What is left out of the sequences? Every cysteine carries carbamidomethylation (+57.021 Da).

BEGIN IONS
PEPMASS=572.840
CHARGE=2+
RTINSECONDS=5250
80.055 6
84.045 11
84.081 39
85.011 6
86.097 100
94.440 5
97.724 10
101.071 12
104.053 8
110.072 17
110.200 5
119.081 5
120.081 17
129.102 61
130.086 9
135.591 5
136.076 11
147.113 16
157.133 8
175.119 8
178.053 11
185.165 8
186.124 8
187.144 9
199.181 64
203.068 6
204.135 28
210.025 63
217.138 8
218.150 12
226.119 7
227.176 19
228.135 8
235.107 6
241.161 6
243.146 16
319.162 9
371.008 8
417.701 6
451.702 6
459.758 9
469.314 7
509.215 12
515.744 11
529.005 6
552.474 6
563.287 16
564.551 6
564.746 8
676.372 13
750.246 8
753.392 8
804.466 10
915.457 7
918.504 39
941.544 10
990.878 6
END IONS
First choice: LINKIMLDGK
Match confidence: near certain
Alternatives: -
PTMs: none; Formula: C51H93N13O14S; Bond coverage: 7 of 9; From protein: Small ribosomal subunit protein uS7 (rpsG, P66615); Measured neutral mass: 1143.665 Da
Peak assignments: 86.097 [Imm-L/I] | 199.181 [a2] | 129.102 [y1-H2O] | 918.504 [y8] | 84.081 [Imm-K-NH3] | 204.135 [y2] | 227.176 [b2] | 243.146 [int(NK)] | 147.113 [y1] | 563.287 [y5] | 676.372 [y6] | 941.544 [b8] | 804.466 [y7] | 130.086 [y1-NH3] | 319.162 [y3] | 459.758 [y8(2+)] | 186.124 [y2-H2O] | 104.053 [Imm-M] | 228.135 [int(IN)] | 469.314 [b4]

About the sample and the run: Sample from Staphylococcus aureus. Sample details: material: cytoplasmic proteins; method: label-free nanoLC-MS/MS. The protein sample was treated with trypsin for digestion.